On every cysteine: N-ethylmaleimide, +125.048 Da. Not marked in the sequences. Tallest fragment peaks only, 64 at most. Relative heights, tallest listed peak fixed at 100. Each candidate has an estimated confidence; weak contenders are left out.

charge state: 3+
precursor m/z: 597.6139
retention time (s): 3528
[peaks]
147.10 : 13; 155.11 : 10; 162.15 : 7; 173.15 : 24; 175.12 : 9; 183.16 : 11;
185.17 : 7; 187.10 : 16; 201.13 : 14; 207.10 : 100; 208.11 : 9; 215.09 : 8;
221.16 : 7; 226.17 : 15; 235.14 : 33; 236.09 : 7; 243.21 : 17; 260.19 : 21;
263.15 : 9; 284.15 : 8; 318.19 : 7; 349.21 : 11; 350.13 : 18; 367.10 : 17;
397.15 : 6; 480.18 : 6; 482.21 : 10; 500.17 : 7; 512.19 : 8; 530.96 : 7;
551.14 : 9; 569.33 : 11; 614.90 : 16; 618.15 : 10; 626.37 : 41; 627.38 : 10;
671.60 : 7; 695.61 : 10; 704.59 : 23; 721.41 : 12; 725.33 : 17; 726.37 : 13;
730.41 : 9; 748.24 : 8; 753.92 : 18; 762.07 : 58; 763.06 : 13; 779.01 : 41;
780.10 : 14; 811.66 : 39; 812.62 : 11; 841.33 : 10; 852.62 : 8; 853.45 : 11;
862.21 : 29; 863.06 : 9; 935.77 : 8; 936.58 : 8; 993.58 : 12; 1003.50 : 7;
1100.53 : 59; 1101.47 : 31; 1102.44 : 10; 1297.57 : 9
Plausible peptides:
1) SFDVNKPGCEVDDLK (prob. 99%)
Mods: only the fixed ones
Formula: C77H119N19O28S
Monoisotopic mass: 1789.8193 Da
Precursor mass error: +0.3 ppm
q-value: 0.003
Neutral mass: 1789.820 Da
Stretches of unproven order: V4-N5, G8-D13
Marked peaks: y1 147.10; a2 207.10; b2 235.14; y2-NH3 243.21; y2 260.19; b3 350.13; y9²⁺ 551.14; y10²⁺ 614.90; y12²⁺ 721.41; y13²⁺ 779.01; y14²⁺ 852.62; y8 1003.50; y9 1100.53; y9+i 1101.47

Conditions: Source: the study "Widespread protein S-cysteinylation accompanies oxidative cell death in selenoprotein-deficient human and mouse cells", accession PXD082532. The study covers Homo sapiens and Mus musculus. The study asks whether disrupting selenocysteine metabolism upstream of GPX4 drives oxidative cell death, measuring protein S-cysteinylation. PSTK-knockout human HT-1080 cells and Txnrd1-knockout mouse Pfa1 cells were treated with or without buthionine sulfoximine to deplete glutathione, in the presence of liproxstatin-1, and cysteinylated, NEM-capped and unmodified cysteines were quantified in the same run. Recorded for this sample: extract: in-gel tryptic digest. The peptides result from digestion with trypsin. Tandem mass spectra were obtained on Orbitrap Fusion Lumos by means of HCD fragmentation. MS2 resolution: low (0.5 m/z tolerance).